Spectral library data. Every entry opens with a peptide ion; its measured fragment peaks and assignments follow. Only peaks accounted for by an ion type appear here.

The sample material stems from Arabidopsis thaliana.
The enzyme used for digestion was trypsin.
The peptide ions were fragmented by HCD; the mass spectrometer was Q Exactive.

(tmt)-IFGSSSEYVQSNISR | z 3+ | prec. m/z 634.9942
<peaks>
peak(136.075, 999) imm Y
peak(704.365, 437) y_6
peak(230.169, 412) cleaved tag
peak(938.482, 363) b_7 M+1
peak(937.480, 347) b_7
peak(576.307, 309) y_5
peak(175.118, 295) y_1
peak(343.253, 234) b_1
peak(687.348, 183) y_6-NH3
peak(803.434, 183) y_7
peak(808.430, 139) b_6
peak(547.340, 138) b_3
peak(790.431, 126) b_6-H2O
peak(721.406, 120) b_5
peak(262.149, 116) y_2
peak(910.496, 105) a_7 M+1
peak(199.071, 100) internal SE-H2O
peak(120.081, 100) imm F
peak(490.318, 98) b_2
peak(703.400, 97) b_5-H2O
peak(489.278, 96) y_4
peak(909.491, 92) a_7
peak(315.258, 81) a_1
peak(686.362, 68) y_6-H2O
peak(158.093, 62) y_1-NH3
peak(202.082, 62) internal SN
peak(228.134, 59) internal VQ
peak(966.499, 58) y_8
peak(217.081, 54) internal SE
peak(919.471, 50) b_7-H2O
peak(112.087, 50) imm R-NH3
peak(1100.533, 49) b_8
peak(343.682, 47) y_6-H2O²⁺
peak(616.365, 42) b_4-H2O
</peaks>
Assignment confidence: very high

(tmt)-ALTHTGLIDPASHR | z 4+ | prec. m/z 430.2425
<peaks>
peak(110.071, 999) imm H
peak(175.118, 524) y_1
peak(399.207, 475) y_3
peak(470.244, 441) y_4
peak(396.730, 392) b_6-H2O²⁺
peak(567.295, 360) y_5
peak(405.736, 342) b_6²⁺
peak(515.334, 333) b_3
peak(230.169, 298) cleaved tag
peak(377.226, 201) b_5²⁺
peak(225.098, 189) internal SH
peak(368.220, 168) b_5-H2O²⁺
peak(414.291, 156) b_2
peak(462.280, 153) b_7²⁺
peak(141.101, 151) internal PA-CO
peak(284.156, 125) y_5²⁺
peak(326.701, 118) b_4²⁺
peak(312.177, 99) y_2
peak(158.092, 78) y_1-NH3
peak(382.184, 77) y_3-NH3
peak(169.097, 72) internal PA
peak(497.326, 71) b_3-H2O
peak(317.695, 69) b_4-H2O²⁺
</peaks>
Assignment confidence: very high